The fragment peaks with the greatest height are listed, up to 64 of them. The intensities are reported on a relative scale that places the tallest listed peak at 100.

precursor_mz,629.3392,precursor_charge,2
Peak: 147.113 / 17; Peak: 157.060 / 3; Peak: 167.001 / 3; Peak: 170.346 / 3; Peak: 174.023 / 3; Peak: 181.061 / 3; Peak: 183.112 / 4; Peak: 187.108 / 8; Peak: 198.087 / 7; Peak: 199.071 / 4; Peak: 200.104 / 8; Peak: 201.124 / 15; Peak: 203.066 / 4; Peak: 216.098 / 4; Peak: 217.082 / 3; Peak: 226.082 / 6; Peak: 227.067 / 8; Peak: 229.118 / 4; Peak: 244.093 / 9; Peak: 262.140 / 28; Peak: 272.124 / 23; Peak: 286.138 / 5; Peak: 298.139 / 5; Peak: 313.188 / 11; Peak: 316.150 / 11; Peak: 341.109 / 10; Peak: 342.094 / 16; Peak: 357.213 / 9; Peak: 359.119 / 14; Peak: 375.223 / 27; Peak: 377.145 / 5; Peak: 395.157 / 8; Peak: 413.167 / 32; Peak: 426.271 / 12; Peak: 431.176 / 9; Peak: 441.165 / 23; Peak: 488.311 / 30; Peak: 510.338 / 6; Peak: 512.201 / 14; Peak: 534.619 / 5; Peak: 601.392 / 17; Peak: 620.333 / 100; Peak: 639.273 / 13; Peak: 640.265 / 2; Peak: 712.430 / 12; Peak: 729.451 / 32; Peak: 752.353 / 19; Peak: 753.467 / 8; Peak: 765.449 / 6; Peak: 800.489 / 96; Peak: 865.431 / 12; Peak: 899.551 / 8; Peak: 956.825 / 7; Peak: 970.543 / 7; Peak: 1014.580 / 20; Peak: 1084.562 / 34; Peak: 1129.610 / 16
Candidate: QDDVAQILLDK
Match confidence: 99%
Mods: none
Calculated mass: 1256.6612 Da
Mass error: +2.1 ppm
Bond coverage: 10 of 10
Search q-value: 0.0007
Protein match: Probable alpha,alpha-trehalose-phosphate synthase [UDP-forming] 7 (TPS7, Q9LMI0)
Location: 117-127
Protein's organism: Arabidopsis thaliana
Neutral mass: 1256.664 Da
Specificity: one end was not made by the enzyme
Order not fixed by the main ion series: none
Assignments: 147.11 is y1, 262.14 is y2, 375.22 is y3, 488.31 is y4, 601.39 is y5, 729.45 is y6, 800.49 is y7, 899.55 is y8, 1014.58 is y9, 1129.61 is y10, 244.09 is b2, 359.12 is b3, 357.21 is y3-H2O, 712.43 is y6-NH3, 226.08 is b2-H2O, 227.07 is b2-NH3, 341.11 is b3-H2O, 342.09 is b3-NH3, 441.17 is b4-NH3, 512.20 is b5-NH3, 639.27 is b6-H2O, 752.35 is b7-H2O, 216.10 is a2, 620.33 is precursor-H2O^2+, 200.10 is internal AQ, 201.12 is internal LD-CO, 229.12 is internal LD, 286.14 is internal DVA, 313.19 is internal AQI, 426.27 is internal AQIL

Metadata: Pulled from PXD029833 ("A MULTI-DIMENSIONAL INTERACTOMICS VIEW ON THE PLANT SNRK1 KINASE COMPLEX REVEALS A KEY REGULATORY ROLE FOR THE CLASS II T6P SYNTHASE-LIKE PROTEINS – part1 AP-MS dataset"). The sample derives from Arabidopsis thaliana. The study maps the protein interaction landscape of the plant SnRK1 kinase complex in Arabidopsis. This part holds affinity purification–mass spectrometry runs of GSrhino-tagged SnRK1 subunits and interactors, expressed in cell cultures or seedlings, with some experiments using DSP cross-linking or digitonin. Proteins were proteolysed with trypsin.